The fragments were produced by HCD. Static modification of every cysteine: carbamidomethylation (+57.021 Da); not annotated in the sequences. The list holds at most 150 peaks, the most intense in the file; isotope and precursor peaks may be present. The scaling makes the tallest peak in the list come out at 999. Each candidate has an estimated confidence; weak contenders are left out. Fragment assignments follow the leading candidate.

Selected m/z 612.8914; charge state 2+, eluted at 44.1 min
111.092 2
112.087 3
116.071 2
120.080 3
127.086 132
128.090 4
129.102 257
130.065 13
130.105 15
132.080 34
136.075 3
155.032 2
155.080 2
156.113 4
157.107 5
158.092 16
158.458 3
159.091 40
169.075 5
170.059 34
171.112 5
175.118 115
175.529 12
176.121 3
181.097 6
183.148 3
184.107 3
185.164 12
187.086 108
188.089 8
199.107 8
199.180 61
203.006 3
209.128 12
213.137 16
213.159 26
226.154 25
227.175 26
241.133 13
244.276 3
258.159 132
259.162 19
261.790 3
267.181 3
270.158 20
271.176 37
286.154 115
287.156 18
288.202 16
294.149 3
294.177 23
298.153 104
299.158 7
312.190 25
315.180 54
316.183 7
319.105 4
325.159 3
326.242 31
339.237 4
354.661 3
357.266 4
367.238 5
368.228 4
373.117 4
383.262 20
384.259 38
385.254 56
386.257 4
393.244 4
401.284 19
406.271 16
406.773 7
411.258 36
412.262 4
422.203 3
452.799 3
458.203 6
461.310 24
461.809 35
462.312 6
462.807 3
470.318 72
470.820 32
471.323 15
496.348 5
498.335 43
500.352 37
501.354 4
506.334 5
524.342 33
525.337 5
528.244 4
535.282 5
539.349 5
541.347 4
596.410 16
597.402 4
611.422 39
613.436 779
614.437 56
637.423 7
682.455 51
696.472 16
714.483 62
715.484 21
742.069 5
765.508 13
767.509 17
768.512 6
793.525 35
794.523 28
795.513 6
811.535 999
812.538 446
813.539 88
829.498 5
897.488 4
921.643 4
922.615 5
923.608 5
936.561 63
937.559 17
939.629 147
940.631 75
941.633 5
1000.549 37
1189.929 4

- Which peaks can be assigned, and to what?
  175.118 [y1 +R]; 288.202 [y2 +L]; 401.284 [y3 +I]; 500.352 [y4 +V]; 714.483 [y6 +TL]; 811.535 [y7 +P]; 406.271 [y7^2]; 939.629 [y8 +K]; 470.318 [y8^2]; 286.154 [b2 +VW]; 157.107 [y1-18]; 158.092 [y1-17]; 271.176 [y2-17]; 384.259 [y3-17]; 596.410 [y5-17]; 696.472 [y6-18]; 793.525 [y7-18]; 461.310 [y8-18^2]; 461.809 [y8-17^2]; 258.159 [a2]; 171.112 [int PT-28]; 181.097 [int PT-18]; 185.164 [int LV-28]; 199.107 [int PT]; 199.180 [int IL-28]; 213.159 [int LV]; 226.154 [int KP]; 227.175 [int IL]; 294.177 [int PTL-18]; 312.190 [int PTL]; 315.180 [int WK]; 326.242 [int LVI]; 411.258 [int PTLV]; 524.342 [int PTLVI]; 637.423 [int PTLVIL]; 112.087 [imm(R-17)]; 159.091 [imm(W)]; 176.121 [y1 13C]; 259.162 [a2 13C]; 287.156 [b2 13C]; 316.183 [int WK 13C]; 406.773 [y7^2 13C]; 412.262 [int PTLV 13C]; 462.312 [y8-17^2 13C]; 470.820 [y8^2 13C]; 471.323 [y8^2 13C2]; 501.354 [y4 13C]; 715.484 [y6 13C]; 794.523 [y7-18 13C]; 812.538 [y7 13C]; 813.539 [y7 13C2]; 940.631 [y8 13C]; 941.633 [y8 13C2]

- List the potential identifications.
  VWKPTLVILR (0.99)